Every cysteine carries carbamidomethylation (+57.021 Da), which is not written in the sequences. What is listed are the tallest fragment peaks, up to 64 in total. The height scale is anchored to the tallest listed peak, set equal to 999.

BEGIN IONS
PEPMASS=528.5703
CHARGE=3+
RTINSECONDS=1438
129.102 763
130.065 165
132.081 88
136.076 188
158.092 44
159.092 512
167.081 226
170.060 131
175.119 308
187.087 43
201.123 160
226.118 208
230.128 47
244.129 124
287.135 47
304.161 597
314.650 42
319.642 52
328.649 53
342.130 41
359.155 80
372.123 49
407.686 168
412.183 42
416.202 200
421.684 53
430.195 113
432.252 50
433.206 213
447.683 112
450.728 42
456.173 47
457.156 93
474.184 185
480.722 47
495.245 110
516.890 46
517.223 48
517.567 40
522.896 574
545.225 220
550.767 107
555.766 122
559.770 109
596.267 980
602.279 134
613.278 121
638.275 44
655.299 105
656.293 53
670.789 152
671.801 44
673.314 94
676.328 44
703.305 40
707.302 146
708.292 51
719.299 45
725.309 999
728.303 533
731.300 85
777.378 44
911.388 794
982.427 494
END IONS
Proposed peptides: {"KDDDKAWEYEER": "99%"}
Chemical formula: C68H98N18O26 | Cleavages seen: 11 of 11 | Protein: Nipped-B-like protein (NIPBL, Q6KC79) | Neutral mass: 1582.689 Da | Residues whose order the peaks leave open: none
Peaks accounted for:
725.309  y5
596.267  y4
911.388  y6
304.161  y2
522.896  precursor-NH3+++
728.303  y11++
159.092  immonium W
982.427  y7
175.119  y1
433.206  y3
226.118  b2-H2O
136.076  immonium Y
474.184  b4
670.789  y10++
707.302  y5-H2O
602.279  b5
244.129  b2
555.766  y8++
613.278  y9++
430.195  internal DDKA
447.683  y6-NH3++
655.299  b6-H2O
673.314  b6
457.156  b4-NH3
359.155  b3
421.684  b7-NH3++
328.649  b6-NH3++
656.293  b6-NH3
287.135  y2-NH3
456.173  b4-H2O
719.299  y11-H2O++
158.092  y1-NH3
342.130  b3-NH3

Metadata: Organism(s): Homo sapiens. Conditions of this sample: material: peripheral blood mononuclear cell nuclear extract; treatment: none (nuclear proteome); extract: nuclear extract, FASP digest; method: label-free, SAX fractionation; fraction: SAX pH 3. Enzymatic digestion was performed using trypsin. Fragmentation by HCD.